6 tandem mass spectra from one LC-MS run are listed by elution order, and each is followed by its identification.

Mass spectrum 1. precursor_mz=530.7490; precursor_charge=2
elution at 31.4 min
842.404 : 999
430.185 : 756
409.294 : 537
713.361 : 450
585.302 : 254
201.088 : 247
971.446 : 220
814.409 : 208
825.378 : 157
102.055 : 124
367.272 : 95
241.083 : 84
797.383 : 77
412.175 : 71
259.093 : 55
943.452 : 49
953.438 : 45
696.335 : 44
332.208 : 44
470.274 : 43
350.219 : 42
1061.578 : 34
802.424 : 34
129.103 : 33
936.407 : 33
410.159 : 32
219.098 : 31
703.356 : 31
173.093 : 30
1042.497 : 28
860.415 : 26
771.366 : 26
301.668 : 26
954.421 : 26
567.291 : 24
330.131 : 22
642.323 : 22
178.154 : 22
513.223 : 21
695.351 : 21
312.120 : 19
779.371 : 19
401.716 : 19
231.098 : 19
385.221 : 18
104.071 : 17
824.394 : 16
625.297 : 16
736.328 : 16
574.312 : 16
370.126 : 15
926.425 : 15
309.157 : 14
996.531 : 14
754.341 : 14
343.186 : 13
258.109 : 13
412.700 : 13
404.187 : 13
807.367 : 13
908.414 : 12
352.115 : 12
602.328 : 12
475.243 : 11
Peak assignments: b7 842.404, b6 713.361, b5 585.302, b2 201.088, b8 971.446, a7 814.409, b7-NH3 825.378, imm. E 102.055, int(EE-H2O) 241.083, int(EE) 259.093, a8 943.452, b8-H2O 953.438, b6-NH3 696.335, b4 470.274, y2 219.098, a2 173.093, y7 860.415, b8-NH3 954.421, b5-H2O 567.291, y3-H2O 330.131, b6-H2O 695.351, int(EE-CO) 231.098, int(RLD) 385.221, b7-H2O 824.394, int(QE) 258.109, b7-H2O(2+) 412.700
Possible sequences:
* AERLDQEEA (99%)

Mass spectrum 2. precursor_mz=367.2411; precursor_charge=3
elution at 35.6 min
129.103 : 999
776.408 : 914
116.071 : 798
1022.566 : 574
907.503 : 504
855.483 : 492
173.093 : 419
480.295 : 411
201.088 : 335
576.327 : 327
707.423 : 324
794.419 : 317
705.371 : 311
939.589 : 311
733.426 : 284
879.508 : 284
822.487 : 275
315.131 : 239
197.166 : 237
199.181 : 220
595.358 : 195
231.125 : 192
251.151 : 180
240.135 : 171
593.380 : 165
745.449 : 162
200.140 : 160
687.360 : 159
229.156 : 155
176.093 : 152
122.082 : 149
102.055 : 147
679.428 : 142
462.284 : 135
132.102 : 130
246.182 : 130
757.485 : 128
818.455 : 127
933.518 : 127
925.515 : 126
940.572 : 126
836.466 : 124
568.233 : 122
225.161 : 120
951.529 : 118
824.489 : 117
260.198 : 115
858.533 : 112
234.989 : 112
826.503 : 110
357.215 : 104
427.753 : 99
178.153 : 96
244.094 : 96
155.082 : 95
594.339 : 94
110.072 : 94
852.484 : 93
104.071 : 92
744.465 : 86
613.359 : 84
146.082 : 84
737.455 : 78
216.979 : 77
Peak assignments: y6 745.449, imm. E 102.055, y1 132.102, b2-NH3 225.161, y2 260.198, y7 858.533
Possible sequences:
* KLIEKEVKI (90%)

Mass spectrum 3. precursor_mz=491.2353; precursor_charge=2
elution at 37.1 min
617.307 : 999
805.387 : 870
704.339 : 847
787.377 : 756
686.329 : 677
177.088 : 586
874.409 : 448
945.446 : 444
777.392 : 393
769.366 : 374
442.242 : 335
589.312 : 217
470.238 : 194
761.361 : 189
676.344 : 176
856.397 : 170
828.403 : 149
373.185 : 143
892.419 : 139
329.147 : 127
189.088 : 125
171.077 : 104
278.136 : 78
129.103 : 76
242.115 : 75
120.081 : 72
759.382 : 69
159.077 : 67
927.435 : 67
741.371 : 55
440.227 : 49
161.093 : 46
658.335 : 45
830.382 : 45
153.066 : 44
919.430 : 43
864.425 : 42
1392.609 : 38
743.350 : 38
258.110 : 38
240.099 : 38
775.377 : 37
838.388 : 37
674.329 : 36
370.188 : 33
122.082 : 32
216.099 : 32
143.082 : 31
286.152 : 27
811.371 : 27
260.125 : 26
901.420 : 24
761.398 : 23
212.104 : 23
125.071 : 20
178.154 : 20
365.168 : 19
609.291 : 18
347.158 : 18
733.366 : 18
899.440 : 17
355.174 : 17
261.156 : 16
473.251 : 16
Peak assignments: b5 617.307, b7 805.387, b6 704.339, b7-H2O 787.377, b6-H2O 686.329, y2 177.088, b8-H2O 874.409, a7 777.392, a4 442.242, a5 589.312, b4 470.238, a6 676.344, b3 373.185, b8 892.419, int(ST) 189.088, int(ST-H2O) 171.077, y3 278.136, imm. F 120.081, y2-H2O 159.077, int(ST-CO) 161.093, a8 864.425, b2 286.152, y3-H2O 260.125, y4 365.168, y6 609.291, y4-H2O 347.158, b3-H2O 355.174
Possible sequences:
* RESPFSTSA (99%)

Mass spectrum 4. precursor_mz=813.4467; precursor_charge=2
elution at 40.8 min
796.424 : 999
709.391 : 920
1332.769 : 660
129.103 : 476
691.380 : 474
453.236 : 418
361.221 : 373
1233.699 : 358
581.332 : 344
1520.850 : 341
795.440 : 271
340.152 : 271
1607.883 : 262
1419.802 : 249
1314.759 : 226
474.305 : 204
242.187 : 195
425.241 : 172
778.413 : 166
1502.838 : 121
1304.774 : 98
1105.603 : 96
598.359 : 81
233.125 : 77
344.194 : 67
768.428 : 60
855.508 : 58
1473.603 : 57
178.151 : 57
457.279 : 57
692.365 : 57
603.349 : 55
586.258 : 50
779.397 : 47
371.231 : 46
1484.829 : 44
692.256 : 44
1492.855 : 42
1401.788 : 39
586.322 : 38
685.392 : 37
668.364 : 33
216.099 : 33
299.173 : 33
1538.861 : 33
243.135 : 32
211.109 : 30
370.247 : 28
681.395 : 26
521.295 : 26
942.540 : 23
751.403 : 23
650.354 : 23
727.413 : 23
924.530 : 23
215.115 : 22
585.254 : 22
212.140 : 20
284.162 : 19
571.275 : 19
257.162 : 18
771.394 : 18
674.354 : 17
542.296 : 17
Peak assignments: b11 1332.769, b10 1233.699, b13 1520.850, b12 1419.802, b11-H2O 1314.759, b13-H2O 1502.838, a11 1304.774, b9 1105.603, int(QKS) 344.194, b7 855.508, int(VTQK) 457.279, a13 1492.855, b12-H2O 1401.788, b2 243.135, y5 521.295, b8 942.540, b6 727.413, b8-H2O 924.530, y7 771.394
Possible sequences:
* (ac)-SIRVTQKSYKVSTS (99%)

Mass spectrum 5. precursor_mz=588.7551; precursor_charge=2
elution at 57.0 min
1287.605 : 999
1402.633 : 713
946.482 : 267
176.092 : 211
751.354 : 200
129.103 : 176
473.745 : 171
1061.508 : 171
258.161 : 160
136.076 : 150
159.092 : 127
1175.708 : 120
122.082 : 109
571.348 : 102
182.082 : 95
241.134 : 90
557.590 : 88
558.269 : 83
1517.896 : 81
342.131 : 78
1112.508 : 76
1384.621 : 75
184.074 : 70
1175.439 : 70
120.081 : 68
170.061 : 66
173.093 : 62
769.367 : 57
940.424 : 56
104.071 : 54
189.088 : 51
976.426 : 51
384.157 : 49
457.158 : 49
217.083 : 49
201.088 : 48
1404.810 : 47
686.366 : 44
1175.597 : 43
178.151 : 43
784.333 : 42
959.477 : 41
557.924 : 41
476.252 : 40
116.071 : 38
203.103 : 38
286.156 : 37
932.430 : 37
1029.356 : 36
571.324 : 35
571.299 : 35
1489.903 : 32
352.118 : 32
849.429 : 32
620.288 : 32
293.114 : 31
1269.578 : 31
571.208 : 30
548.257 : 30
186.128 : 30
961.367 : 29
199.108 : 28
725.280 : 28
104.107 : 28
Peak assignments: imm. Y 136.076, imm. W 159.092, imm. F 120.081, a2 173.093, b7 940.424, y7 976.426, b2 201.088, y6-CH4SO 784.333, b4 476.252, y3 352.118
Possible sequences:
* AEKFWYDM(ox)A (90%)

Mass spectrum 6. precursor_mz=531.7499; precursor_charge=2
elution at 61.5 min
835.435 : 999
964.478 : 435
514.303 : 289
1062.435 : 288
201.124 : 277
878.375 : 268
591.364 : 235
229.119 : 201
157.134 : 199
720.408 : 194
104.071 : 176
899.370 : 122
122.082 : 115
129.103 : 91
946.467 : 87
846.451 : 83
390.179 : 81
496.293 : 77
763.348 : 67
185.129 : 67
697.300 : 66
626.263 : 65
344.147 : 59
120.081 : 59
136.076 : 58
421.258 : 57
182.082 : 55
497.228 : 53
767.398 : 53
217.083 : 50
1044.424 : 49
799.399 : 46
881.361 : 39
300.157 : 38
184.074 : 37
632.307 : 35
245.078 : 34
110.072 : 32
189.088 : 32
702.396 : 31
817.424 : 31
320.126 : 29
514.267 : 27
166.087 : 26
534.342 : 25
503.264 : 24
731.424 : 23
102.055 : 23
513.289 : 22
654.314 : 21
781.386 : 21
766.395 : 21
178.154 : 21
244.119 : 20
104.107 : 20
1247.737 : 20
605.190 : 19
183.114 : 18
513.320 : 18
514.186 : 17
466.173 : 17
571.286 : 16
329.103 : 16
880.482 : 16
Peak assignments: y7 878.375, a2 157.134, y3 390.179, y6 763.348, b2 185.129, imm. Y 136.076, y1 182.082, b3 300.157, y5 632.307, imm. H 110.072, y4 503.264, imm. E 102.055
Possible sequences:
* ALDMEIHAY (99%)
Looks chimeric with: VEDEGLRVF, charge 2, m/z 532.27; its peaks: y1 166.087, b2 229.119, b3 344.147, y3 421.258, y4 534.342, y5 591.364, y6 720.408, b7 799.399, y7 835.435, y8 964.478

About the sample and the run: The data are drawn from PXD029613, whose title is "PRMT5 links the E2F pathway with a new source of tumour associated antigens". This one is from Homo sapiens. HLA class I complexes immunoprecipitated with W6/32 antibody, eluted with acetic acid, peptides separated on ProSwift RP-1S into two pooled fractions (even/odd), label-free, Orbitrap Fusion Lumos. Experimental condition: strain: HCT116; material: colon cancer cells. Protease treatment was omitted before the peptides were measured. MS used: Orbitrap Fusion Lumos.